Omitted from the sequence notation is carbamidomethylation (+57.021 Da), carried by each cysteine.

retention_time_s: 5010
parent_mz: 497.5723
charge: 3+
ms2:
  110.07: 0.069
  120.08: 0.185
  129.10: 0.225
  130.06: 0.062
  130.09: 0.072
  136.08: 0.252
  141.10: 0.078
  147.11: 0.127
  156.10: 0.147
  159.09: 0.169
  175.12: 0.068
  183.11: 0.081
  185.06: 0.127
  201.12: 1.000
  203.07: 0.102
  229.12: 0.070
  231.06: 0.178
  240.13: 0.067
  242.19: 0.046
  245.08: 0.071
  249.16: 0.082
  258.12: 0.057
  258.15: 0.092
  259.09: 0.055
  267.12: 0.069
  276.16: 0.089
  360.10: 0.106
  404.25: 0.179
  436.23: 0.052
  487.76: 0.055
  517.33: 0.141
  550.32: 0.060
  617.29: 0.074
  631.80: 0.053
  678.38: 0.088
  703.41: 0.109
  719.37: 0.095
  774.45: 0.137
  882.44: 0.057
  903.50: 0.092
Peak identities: 147.11 is y1; 404.25 is y3; 517.33 is y4; 703.41 is y5; 774.45 is y6; 903.50 is y7; 631.80 is y10++; 229.12 is b2; 129.10 is y1-H2O; 130.09 is y1-NH3; 258.15 is y2-H2O; 201.12 is a2; 203.07 is int(DD-CO); 231.06 is int(DD); 242.19 is int(IK); 245.08 is int(DE); 258.12 is int(AW); 259.09 is int(EE); 360.10 is int(DDE); 159.09 is W immonium
Top candidate: DIDDEEAWIKEK (prob. 0.99)
Mods: none | Formula: C65H99N15O25 | Precursor error: +0.9 ppm | Backbone bonds with an ion: 7 of 11 | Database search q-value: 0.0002 | Protein match: SPTA (MEDL_68691, A0A8S3VPY6) | Organism: Mytilus edulis | Observed mass: 1489.695 Da | Residues the ladder does not order: D1-I2, D3-E5, K10-E11

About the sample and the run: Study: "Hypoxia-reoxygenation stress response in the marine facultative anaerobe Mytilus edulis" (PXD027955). Species: Mytilus edulis. Conditions of this sample: material: digestive gland mitochondria; extract: phosphoprotein enrichment; treatment: hypoxia-reoxygenation (10 min anoxia, 15 min reoxygenation). Proteins were proteolysed with trypsin. Mass spectrometer used: Q Exactive.